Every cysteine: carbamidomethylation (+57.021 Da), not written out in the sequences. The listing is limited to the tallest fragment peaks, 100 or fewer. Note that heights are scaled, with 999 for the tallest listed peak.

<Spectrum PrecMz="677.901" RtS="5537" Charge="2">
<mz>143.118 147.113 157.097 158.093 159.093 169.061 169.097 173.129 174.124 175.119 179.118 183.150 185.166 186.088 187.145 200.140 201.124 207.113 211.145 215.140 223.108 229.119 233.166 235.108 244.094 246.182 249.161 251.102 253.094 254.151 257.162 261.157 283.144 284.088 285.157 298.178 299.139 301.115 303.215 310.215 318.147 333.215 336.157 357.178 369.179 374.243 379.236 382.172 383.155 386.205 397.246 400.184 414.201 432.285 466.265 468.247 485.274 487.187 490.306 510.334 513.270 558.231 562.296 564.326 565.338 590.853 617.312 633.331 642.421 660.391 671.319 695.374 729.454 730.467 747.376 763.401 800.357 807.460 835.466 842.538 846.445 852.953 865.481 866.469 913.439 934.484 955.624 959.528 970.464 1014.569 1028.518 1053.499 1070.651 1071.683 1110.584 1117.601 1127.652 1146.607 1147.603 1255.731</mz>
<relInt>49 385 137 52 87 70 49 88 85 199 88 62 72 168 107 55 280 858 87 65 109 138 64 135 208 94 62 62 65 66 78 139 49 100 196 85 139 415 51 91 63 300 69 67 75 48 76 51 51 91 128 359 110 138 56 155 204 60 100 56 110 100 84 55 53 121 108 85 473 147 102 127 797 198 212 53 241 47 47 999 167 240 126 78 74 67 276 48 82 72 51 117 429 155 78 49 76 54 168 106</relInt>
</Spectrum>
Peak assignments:
842.538,y8
729.454,y7
642.421,y6
1070.651,y10
301.115,int(GQD)
147.113,y1
400.184,b4
333.215,y3
955.624,y9
485.274,a5
285.157,b3
432.285,y4
157.097,b2
397.246,int(SPLV)
695.374,b7-H2O
590.853,y11-H2O^2
513.270,b5
414.201,int(GQDI)
1255.731,y12
246.182,y2
310.215,int(PLV)
298.178,int(ISP)
257.162,a3
357.178,int(QDI)
383.155,b4-NH3
382.172,b4-H2O
Proposed sequence: VGQDIISPLVSVK
Confidence in the match: 0.99
Runners-up: none close
PTMs: none
Cleavages seen: 11 of 12
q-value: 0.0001
Measured neutral mass: 1353.787 Da
Residues whose order the peaks leave open: P8-L9

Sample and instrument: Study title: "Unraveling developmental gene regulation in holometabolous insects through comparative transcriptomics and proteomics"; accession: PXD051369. Sample source (organism): Bombyx mori. Sample conditions: material: whole animal; time: pupa, day 3 post-pupation; stage: pupa. The peptides result from digestion with trypsin. Acquisition: HCD on Orbitrap Exploris 480.